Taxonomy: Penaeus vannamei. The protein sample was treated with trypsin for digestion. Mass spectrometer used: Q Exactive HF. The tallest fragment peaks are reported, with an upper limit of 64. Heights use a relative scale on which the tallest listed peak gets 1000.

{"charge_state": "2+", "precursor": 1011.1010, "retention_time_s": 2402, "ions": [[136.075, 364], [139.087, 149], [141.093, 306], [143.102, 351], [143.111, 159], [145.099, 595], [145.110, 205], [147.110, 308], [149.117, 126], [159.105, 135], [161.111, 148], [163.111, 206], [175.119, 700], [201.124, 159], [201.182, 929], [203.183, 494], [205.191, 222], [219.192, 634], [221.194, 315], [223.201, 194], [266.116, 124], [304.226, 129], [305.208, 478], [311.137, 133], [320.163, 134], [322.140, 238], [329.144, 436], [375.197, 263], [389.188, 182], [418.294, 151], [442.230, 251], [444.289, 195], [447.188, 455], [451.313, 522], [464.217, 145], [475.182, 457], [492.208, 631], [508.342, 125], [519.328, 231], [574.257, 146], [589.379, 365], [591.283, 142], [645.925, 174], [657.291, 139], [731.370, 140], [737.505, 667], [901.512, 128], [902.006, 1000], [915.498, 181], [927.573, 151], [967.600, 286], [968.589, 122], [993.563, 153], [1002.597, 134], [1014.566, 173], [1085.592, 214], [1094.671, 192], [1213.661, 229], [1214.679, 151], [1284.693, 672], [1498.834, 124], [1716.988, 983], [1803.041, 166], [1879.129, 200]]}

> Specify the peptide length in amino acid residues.
13 residues in total.

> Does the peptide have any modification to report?
Yes. Present: an iTRAQ 8-plex tag on the N-terminus and an iTRAQ 8-plex tag on K1.

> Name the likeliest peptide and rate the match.
[iTRAQ8plex]-K[iTRAQ8plex]AQAVAIINEAER
Probability: 0.99

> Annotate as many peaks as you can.
175.119 y1
375.197 y3
731.370 y6
915.498 y8
1014.566 y9
1085.592 y10
1213.661 y11
1284.693 y12
737.505 b1
589.379 b6 2+
645.925 b7 2+
1002.597 precursor-NH3 2+

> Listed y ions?
y1, y3, y6, y8, y9, y10, y11 and y12.

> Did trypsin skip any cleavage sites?
Uncut after K1; total 1.

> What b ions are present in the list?
b1, b6 and b7.

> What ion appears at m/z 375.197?
That peak, m/z 375.197, is y3: the last 3 residues (AER), charge 1+.